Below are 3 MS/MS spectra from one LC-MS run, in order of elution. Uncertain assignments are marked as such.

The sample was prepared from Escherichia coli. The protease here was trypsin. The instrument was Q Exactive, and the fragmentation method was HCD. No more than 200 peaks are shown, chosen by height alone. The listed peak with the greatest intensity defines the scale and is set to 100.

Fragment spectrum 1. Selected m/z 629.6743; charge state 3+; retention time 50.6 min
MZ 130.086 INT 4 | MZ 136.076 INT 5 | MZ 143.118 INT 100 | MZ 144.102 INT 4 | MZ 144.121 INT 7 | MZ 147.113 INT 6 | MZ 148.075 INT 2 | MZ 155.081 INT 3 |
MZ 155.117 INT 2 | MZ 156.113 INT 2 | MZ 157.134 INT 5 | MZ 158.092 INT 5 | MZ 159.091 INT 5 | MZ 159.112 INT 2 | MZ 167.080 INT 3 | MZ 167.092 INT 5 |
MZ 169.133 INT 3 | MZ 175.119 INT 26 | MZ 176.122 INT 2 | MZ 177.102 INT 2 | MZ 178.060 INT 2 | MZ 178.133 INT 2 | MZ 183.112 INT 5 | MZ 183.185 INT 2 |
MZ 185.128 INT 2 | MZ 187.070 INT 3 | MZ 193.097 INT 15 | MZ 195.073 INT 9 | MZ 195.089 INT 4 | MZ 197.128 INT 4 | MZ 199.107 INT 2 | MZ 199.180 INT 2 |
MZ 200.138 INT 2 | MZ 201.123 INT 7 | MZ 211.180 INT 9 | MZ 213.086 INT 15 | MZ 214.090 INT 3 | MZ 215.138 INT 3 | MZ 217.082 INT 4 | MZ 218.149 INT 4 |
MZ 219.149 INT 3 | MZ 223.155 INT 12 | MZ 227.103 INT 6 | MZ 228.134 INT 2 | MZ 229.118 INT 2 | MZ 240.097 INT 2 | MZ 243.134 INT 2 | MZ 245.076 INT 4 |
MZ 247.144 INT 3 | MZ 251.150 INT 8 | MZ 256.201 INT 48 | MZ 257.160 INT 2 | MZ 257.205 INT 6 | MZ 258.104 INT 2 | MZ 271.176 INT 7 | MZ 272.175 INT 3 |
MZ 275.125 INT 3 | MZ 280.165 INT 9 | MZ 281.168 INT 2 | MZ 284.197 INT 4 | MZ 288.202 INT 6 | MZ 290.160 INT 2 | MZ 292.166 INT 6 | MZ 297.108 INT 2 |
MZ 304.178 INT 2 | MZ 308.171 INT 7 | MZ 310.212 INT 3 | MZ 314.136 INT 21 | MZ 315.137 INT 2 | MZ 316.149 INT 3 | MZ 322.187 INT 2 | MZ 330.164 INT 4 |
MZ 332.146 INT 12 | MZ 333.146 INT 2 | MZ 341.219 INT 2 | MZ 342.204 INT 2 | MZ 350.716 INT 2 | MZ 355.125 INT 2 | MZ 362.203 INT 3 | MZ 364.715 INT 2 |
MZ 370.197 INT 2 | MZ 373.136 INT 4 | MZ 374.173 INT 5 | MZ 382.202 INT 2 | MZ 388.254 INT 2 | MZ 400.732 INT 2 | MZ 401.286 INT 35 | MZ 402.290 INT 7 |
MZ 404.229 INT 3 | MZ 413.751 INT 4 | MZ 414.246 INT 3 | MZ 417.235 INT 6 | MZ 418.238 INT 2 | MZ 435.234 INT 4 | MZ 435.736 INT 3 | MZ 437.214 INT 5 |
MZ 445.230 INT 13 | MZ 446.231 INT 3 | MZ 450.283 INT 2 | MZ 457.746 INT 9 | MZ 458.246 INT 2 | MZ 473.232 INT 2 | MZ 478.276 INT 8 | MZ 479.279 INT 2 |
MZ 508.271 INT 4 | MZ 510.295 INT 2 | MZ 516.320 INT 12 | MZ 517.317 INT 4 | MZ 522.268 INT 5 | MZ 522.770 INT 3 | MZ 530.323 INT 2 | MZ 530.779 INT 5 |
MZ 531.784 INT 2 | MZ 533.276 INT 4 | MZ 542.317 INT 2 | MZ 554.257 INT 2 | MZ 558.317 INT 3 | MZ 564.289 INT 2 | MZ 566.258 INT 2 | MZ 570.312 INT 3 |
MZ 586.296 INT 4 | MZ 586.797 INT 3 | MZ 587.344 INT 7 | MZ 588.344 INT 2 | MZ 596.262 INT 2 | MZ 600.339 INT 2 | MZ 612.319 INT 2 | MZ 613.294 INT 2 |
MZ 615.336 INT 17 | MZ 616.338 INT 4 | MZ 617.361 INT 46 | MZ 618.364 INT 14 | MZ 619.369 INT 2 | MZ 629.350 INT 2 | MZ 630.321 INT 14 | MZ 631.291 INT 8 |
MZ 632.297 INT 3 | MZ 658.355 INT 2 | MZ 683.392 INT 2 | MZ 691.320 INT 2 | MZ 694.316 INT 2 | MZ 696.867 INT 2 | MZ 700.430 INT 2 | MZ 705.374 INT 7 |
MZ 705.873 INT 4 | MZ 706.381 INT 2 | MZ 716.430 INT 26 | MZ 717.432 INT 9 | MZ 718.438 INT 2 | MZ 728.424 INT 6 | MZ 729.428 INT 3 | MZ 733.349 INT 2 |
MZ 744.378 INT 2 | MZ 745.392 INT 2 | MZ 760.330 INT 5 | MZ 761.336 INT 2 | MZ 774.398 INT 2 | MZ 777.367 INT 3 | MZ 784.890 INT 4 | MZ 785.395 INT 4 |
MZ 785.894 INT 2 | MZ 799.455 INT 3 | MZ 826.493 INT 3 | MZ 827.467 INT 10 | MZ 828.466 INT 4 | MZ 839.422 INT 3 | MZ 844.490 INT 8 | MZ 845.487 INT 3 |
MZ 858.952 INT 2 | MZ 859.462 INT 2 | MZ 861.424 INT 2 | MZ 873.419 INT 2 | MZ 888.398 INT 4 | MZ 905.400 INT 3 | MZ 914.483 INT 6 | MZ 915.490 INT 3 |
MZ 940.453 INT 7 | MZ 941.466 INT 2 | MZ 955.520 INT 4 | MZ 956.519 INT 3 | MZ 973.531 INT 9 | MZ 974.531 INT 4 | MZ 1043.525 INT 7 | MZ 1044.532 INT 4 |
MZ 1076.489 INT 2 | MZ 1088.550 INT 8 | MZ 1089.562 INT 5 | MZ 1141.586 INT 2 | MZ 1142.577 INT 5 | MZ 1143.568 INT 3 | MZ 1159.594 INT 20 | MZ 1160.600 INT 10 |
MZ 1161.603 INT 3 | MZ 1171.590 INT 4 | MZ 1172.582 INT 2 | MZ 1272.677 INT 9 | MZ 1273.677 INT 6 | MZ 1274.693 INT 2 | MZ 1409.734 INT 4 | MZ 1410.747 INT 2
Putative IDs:
* (+57.02)-LIGHHIADEQVTDILR (65%)
* LIGH(+57.02)HIADEQVTDILR (5%)
Too few site-determining ions to place the modification firmly.
Ions assigned, taking the likeliest candidate: 143.12 (a1); 144.12 (a1 isotope); 157.13 (int. IA-CO); 158.09 (y1-NH3); 167.09 (int. GH-CO); 175.12 (y1); 176.12 (y1 isotope); 183.11 (int. VT-H2O); 185.13 (int. IA); 187.07 (int. AD); 195.09 (int. GH); 200.14 (int. QV-CO); 201.12 (int. VT); 217.08 (int. TD); 223.16 (int. HI-CO); 228.13 (int. QV); 229.12 (int. DI); 245.08 (int. DE); 251.15 (int. HI); 256.20 (a2); 257.21 (a2 isotope); 271.18 (y2-NH3); 275.13 (int. HH); 284.20 (b2); 288.20 (y2); 308.17 (b5++); 316.15 (int. VTD); 322.19 (int. HIA); 330.16 (int. TDI); 332.15 (int. GHH); 333.15 (int. GHH isotope); 341.22 (b3); 342.20 (int. DIL); 355.13 (int. DEQ-H2O); 364.72 (b6++); 373.14 (int. DEQ); 401.29 (y3); 402.29 (y3 isotope); 437.21 (int. HIAD); 445.23 (int. IGHH); 446.23 (int. IGHH isotope); 450.28 (a4); 457.75 (b8++); 458.25 (b8++ isotope); 478.28 (b4); 479.28 (b4 isotope); 522.27 (b9++); 522.77 (b9++ isotope); 586.30 (b10++); 586.80 (b10++ isotope); 587.34 (a5); 588.34 (a5 isotope); 600.34 (y5-NH3); 615.34 (b5); 616.34 (b5 isotope); 617.36 (y5); 618.36 (y5 isotope); 619.37 (y5 2nd isotope); 705.37 (y12++); 705.87 (y12++ isotope); 706.38 (y12++ 2nd isotope); 716.43 (y6); 717.43 (y6 isotope); 718.44 (y6 2nd isotope); 728.42 (b6); 729.43 (b6 isotope); 799.46 (b7); 827.47 (y7-NH3); 828.47 (y7-NH3 isotope); 844.49 (y7); 845.49 (y7 isotope); 858.95 (y15++); 914.48 (b8); 915.49 (b8 isotope); 955.52 (y8-H2O); 956.52 (y8-H2O isotope); 973.53 (y8); 974.53 (y8 isotope); 1043.53 (b9); 1044.53 (b9 isotope); 1088.55 (y9); 1089.56 (y9 isotope); 1141.59 (y10-H2O); 1142.58 (y10-NH3); 1159.59 (y10); 1160.60 (y10 isotope); 1161.60 (y10 2nd isotope); 1171.59 (b10); 1272.68 (y11); 1273.68 (y11 isotope); 1409.73 (y12); 1410.75 (y12 isotope)

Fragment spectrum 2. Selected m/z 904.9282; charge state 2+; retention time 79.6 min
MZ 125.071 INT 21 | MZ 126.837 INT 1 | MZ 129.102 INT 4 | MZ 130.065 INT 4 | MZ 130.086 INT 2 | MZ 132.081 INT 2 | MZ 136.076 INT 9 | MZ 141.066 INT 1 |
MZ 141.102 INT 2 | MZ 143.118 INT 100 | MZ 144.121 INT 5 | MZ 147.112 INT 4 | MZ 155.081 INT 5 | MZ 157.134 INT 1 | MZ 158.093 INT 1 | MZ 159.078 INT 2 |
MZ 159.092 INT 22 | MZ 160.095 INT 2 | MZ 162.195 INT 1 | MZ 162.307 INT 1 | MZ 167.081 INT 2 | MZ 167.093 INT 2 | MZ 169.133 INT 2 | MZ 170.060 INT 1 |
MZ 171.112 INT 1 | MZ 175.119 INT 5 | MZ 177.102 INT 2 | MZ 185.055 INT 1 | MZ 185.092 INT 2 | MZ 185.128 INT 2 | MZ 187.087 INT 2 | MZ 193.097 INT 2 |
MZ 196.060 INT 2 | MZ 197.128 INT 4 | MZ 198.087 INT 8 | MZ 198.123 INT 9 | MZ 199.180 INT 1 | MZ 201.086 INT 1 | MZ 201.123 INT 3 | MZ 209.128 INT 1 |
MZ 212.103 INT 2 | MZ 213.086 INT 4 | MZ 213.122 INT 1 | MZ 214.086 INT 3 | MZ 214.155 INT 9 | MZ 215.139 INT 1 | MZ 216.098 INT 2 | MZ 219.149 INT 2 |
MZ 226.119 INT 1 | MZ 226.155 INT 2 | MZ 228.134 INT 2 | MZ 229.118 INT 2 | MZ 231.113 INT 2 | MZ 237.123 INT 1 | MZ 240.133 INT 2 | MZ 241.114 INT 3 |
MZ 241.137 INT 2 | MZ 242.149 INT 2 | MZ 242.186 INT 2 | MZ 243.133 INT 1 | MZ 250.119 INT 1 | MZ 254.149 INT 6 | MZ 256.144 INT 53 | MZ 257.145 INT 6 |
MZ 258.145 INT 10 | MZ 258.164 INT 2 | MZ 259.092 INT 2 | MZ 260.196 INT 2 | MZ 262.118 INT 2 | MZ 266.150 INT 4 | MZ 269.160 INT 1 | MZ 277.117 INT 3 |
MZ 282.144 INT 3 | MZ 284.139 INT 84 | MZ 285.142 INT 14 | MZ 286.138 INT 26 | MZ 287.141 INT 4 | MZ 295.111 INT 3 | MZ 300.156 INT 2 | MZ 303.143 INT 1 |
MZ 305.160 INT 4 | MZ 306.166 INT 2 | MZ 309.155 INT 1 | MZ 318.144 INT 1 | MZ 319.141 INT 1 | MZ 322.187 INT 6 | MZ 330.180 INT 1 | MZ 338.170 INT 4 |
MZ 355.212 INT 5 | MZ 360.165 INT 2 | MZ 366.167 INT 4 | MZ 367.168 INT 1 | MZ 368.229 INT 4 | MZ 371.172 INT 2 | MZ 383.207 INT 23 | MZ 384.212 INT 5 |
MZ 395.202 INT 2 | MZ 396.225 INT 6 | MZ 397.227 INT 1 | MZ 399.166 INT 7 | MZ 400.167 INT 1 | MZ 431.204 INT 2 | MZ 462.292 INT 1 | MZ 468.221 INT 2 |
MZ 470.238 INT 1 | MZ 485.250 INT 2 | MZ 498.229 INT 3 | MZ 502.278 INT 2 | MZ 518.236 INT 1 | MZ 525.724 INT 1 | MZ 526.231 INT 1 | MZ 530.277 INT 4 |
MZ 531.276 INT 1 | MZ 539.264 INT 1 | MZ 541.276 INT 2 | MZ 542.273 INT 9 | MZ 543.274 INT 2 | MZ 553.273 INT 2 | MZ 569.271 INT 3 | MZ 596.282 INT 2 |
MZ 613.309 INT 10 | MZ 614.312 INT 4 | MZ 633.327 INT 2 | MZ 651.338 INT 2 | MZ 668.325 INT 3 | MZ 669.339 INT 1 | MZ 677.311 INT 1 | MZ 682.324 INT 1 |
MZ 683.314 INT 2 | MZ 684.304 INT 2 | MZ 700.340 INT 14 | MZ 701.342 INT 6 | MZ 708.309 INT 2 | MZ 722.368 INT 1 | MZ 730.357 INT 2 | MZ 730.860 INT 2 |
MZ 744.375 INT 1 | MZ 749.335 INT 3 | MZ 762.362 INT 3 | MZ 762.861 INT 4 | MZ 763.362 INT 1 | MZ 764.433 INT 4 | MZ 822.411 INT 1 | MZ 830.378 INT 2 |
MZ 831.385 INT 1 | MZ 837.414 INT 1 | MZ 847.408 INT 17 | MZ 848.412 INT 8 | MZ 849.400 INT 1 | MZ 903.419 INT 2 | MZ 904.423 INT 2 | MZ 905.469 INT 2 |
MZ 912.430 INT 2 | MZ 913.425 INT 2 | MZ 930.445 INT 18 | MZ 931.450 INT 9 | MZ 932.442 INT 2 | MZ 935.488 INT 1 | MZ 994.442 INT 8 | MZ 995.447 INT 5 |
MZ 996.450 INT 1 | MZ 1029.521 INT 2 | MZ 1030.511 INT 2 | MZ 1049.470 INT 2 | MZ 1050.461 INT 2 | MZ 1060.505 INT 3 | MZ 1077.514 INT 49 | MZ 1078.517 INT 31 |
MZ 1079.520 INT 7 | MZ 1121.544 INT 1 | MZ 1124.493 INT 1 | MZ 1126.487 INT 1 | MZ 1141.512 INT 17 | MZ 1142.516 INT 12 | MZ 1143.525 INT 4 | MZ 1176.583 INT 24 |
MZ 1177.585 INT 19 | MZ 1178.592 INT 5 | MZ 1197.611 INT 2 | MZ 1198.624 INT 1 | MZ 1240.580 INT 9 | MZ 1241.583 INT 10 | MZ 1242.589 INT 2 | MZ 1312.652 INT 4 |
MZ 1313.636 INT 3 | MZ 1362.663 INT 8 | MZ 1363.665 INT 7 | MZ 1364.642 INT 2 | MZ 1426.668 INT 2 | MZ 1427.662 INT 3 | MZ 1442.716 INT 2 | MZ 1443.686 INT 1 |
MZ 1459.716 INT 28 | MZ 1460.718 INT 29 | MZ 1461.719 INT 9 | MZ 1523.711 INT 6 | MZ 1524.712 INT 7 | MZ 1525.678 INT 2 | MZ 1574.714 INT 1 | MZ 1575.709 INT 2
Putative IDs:
* (+57.02)-LDPWVFM(+15.99)FSAGYRF (70%)
Ions assigned: 136.08 (immonium Y); 143.12 (a1); 144.12 (a1 isotope); 159.09 (immonium W); 160.10 (immonium W isotope); 171.11 (b1); 198.09 (int. SAG-H2O); 216.10 (int. SAG); 258.15 (a2); 286.14 (b2); 287.14 (b2 isotope); 305.16 (y2-NH3); 306.17 (y2-NH3 isotope); 322.19 (y2); 383.21 (int. PWV); 384.21 (int. PWV isotope); 399.17 (int. DPW); 400.17 (int. DPW isotope); 468.22 (y3-NH3); 485.25 (y3); 530.28 (int. PWVF); 531.28 (int. PWVF isotope); 541.28 (a4); 542.27 (y4); 543.27 (y4 isotope); 569.27 (b4); 596.28 (y5-NH3); 613.31 (y5); 614.31 (y5 isotope); 677.31 (int. PWVFM(+15.99)); 682.32 (y6-H2O); 683.31 (y6-NH3); 700.34 (y6); 701.34 (y6 isotope); 730.36 (y12-CH4SO++); 730.86 (y12-CH4SO++ isotope); 762.36 (y12++); 762.86 (y12++ isotope); 763.36 (y12++ 2nd isotope); 830.38 (y7-NH3); 831.39 (y7-NH3 isotope); 847.41 (y7); 848.41 (y7 isotope); 930.45 (y8-CH4SO); 931.45 (y8-CH4SO isotope); 994.44 (y8); 995.45 (y8 isotope); 996.45 (y8 2nd isotope); 1077.51 (y9-CH4SO); 1078.52 (y9-CH4SO isotope); 1079.52 (y9-CH4SO 2nd isotope); 1124.49 (y9-NH3); 1141.51 (y9); 1142.52 (y9 isotope); 1143.53 (y9 2nd isotope); 1176.58 (y10-CH4SO); 1177.59 (y10-CH4SO isotope); 1178.59 (y10-CH4SO 2nd isotope); 1240.58 (y10); 1241.58 (y10 isotope); 1242.59 (y10 2nd isotope); 1362.66 (y11-CH4SO); 1363.67 (y11-CH4SO isotope); 1426.67 (y11); 1427.66 (y11 isotope); 1459.72 (y12-CH4SO); 1460.72 (y12-CH4SO isotope); 1461.72 (y12-CH4SO 2nd isotope); 1523.71 (y12); 1524.71 (y12 isotope)

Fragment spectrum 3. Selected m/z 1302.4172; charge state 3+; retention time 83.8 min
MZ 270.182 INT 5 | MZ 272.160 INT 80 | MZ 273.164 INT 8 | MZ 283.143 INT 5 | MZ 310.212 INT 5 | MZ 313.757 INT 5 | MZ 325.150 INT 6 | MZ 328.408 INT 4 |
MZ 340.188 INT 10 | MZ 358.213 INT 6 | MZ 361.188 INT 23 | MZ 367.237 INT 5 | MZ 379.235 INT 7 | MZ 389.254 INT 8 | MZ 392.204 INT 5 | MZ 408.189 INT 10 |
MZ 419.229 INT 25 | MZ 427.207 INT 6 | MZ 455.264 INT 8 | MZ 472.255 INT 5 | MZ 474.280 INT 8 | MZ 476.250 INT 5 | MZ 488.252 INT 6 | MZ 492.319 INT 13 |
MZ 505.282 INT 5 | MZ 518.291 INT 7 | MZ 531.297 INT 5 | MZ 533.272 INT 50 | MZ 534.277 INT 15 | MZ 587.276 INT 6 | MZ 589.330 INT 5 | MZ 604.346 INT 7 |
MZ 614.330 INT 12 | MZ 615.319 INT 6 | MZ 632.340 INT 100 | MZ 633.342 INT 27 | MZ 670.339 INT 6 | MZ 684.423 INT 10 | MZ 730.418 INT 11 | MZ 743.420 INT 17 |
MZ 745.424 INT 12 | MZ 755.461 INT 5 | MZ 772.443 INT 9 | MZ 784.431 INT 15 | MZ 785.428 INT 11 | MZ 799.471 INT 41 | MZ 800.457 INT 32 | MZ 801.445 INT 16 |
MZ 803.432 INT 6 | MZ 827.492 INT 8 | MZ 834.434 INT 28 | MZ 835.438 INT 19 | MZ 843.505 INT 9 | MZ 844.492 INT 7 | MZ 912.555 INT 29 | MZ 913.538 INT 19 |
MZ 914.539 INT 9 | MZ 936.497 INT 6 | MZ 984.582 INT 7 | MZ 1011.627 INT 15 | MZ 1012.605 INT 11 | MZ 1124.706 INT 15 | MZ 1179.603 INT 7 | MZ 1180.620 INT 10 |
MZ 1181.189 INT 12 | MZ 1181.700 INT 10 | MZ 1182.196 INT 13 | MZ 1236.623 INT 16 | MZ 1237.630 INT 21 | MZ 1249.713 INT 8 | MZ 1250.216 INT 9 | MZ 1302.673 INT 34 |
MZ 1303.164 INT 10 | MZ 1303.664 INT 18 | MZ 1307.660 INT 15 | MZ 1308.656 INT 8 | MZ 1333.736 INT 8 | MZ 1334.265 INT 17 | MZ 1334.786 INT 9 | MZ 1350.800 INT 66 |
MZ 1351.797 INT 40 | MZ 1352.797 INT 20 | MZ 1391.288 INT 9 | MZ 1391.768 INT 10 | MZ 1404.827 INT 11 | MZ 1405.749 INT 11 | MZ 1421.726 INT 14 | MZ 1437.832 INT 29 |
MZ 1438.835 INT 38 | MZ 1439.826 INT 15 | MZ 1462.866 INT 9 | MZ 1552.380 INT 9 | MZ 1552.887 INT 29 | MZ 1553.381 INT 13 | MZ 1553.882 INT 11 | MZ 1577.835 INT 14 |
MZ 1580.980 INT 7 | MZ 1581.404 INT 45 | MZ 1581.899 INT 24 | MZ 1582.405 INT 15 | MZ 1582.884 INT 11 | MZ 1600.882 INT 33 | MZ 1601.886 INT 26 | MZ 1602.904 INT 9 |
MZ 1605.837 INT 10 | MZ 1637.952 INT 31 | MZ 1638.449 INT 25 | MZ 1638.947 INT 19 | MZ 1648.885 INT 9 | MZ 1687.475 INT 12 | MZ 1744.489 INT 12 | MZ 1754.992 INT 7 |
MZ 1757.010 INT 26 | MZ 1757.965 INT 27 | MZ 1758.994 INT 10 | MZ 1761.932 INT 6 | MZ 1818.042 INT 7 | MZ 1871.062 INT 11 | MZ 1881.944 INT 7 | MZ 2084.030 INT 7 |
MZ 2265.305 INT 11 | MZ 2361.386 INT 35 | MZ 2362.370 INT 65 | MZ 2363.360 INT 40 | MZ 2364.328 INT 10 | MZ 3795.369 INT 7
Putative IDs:
* (+57.02)-TLFNVLGPLINPAHPPLALIGVYSPELVLPIAETLR (75%)
Ions assigned: 270.18 (int. VLG); 272.16 (b2); 273.16 (b2 isotope); 283.14 (int. NPA); 310.21 (int. VLP); 340.19 (int. PEL); 361.19 (int. FNV); 379.24 (int. PPLA); 389.25 (y3); 419.23 (b3); 492.32 (int. PPLAL); 518.29 (y4); 533.27 (b4); 534.28 (b4 isotope); 589.33 (y5); 604.35 (a5); 614.33 (b5-H2O); 615.32 (b5-NH3); 632.34 (b5); 633.34 (b5 isotope); 745.42 (b6); 784.43 (b7-H2O); 785.43 (b7-H2O isotope); 799.47 (y7); 912.56 (y8); 1011.63 (y9); 1124.71 (y10); 1181.19 (y22++); 1181.70 (y22++ isotope); 1182.20 (y22++ 2nd isotope); 1249.71 (y23++); 1250.22 (y23++ isotope); 1350.80 (y12); 1351.80 (y12 isotope); 1352.80 (y12 2nd isotope); 1391.29 (b26++); 1437.83 (y13); 1438.84 (b27-H2O++); 1552.38 (y29++); 1552.89 (y29++ isotope); 1553.38 (y29++ 2nd isotope); 1553.88 (y29++ 3rd isotope); 1600.88 (y14); 1601.89 (y14 isotope); 1757.01 (y16); 1758.99 (b33++); 2361.39 (y22)